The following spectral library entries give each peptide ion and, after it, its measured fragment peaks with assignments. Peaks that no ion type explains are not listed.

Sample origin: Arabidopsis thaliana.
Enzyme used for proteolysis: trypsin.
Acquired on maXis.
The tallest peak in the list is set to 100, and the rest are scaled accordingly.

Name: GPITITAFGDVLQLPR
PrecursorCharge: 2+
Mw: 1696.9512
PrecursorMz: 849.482
peakList:
  268.164: 28  # b3
  351.200: 32  # b4-H2O
  385.257: 20  # y3
  464.288: 34  # b5-H2O
  513.316: 20  # y4
  608.838: 35  # y11^2+
  626.400: 35  # y5
  801.453: 19  # b8
  840.496: 19  # y7
  897.518: 72  # y8
  1044.581: 39  # y9
  1045.588: 46  # y9 iso1
  1216.670: 100  # y11
Estimated probability: 0.99

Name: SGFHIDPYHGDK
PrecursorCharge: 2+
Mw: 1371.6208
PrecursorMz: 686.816
peakList:
  319.159: 13  # y3
  401.193: 18  # a4
  429.187: 39  # b4
  541.261: 40  # y9^2+
  613.772: 15  # b11^2+
  657.296: 48  # b6
  716.338: 100  # y6
  831.366: 64  # y7
  917.415: 16  # b8
  944.448: 31  # y8
Estimated probability: 0.99